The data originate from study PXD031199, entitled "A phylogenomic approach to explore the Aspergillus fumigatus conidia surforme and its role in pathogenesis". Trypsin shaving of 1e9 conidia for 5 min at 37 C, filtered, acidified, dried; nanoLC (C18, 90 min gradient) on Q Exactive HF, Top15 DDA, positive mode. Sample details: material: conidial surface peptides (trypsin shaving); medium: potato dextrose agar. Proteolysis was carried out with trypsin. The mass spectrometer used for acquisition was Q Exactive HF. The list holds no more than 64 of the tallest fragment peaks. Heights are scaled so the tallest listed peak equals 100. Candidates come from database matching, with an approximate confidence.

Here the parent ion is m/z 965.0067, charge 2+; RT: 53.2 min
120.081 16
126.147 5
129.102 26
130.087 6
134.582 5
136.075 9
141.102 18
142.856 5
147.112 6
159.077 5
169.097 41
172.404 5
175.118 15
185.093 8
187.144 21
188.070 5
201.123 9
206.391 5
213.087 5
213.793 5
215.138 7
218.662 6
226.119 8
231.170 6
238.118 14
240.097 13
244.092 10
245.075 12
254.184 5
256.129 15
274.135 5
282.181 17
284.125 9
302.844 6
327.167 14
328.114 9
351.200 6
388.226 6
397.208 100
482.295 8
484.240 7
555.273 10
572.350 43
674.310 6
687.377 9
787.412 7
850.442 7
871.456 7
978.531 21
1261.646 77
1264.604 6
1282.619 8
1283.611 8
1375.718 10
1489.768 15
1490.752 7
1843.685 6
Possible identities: {"ASPALDIPADKYDALVNR": "99%"}
Modifications: none
Theoretical neutral mass: 1928.0003 Da
Precursor mass error: -0.8 ppm
Share of listed intensity explained: 51%
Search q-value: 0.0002
Residues whose order the peaks leave open: A1-S2, P8-D10, A14-L15, V16-N17
Matched peaks: 175.118 (y1+), 388.226 (y3+), 572.350 (y5+), 687.377 (y6+), 850.442 (y7+), 978.531 (y8+), 1261.646 (y11+), 1489.768 (y13+), 159.077 (b2+), 256.129 (b3+), 327.167 (b4+), 555.273 (b6+), 238.118 (b3-H2O+), 282.181 (PAL internal), 284.125 (PAD internal), 397.208 (PALD internal), 136.075 (Y immonium)